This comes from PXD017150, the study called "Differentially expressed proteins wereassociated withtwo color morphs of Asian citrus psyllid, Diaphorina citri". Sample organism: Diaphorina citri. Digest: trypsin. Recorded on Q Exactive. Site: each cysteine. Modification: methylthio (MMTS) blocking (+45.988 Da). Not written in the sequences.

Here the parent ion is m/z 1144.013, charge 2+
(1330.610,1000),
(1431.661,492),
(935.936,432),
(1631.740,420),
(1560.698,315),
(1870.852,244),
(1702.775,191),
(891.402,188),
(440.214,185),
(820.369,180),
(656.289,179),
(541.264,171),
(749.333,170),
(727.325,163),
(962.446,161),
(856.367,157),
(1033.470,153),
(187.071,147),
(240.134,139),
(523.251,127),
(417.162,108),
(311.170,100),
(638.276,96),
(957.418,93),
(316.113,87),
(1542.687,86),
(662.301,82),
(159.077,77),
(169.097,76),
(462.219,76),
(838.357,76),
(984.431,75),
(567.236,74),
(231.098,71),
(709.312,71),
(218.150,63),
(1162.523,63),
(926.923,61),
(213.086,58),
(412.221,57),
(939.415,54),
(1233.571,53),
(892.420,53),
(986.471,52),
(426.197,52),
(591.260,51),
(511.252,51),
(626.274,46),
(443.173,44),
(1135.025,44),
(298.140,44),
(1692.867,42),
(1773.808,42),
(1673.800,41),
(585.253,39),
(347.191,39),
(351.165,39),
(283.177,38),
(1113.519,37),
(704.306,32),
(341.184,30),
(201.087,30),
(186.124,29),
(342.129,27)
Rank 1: GEETPAAAETPAEAAAASAEDEAK, 99%
Bonds covered: 21 of 23 | Protein: Skin secretory protein xP2-like isoform X1 (LOC103514141, A0A1S3D9I6) | Residues: 2-25 | Species: Diaphorina citri
Assigned peaks: 159.077 is a(2), 169.097 is internal PA, 187.071 is b(2), 201.087 is internal AE, 213.086 is internal ET-H2O, 218.150 is y(2), 231.098 is internal ET, 240.134 is internal PAA, 298.140 is internal PAE, 311.170 is internal PAAA, 316.113 is b(3), 341.184 is internal TPAA, 347.191 is y(3), 417.162 is b(4), 440.214 is internal PAAAE, 462.219 is y(4), 511.252 is internal PAEAAA, 541.264 is internal PAAAET, 567.236 is b(6)-H2O, 585.253 is b(6), 591.260 is y(5), 638.276 is b(7)-H2O, 656.289 is b(7), 662.301 is y(6), 709.312 is b(8)-H2O, 727.325 is b(8), 749.333 is y(7), 820.369 is y(8), 838.357 is b(9)-H2O, 856.367 is b(9), 891.402 is y(9), 926.923 is y(20)-H2O++, 935.936 is y(20)++, 939.415 is b(10)-H2O, 957.418 is b(10), 962.446 is y(10), 986.471 is y(21)++, 1033.470 is y(11), 1162.523 is y(12), 1233.571 is y(13), 1330.610 is y(14), 1431.661 is y(15), 1542.687 is y(16)-H2O, 1560.698 is y(16), 1631.740 is y(17), 1702.775 is y(18), 1773.808 is y(19), 1870.852 is y(20)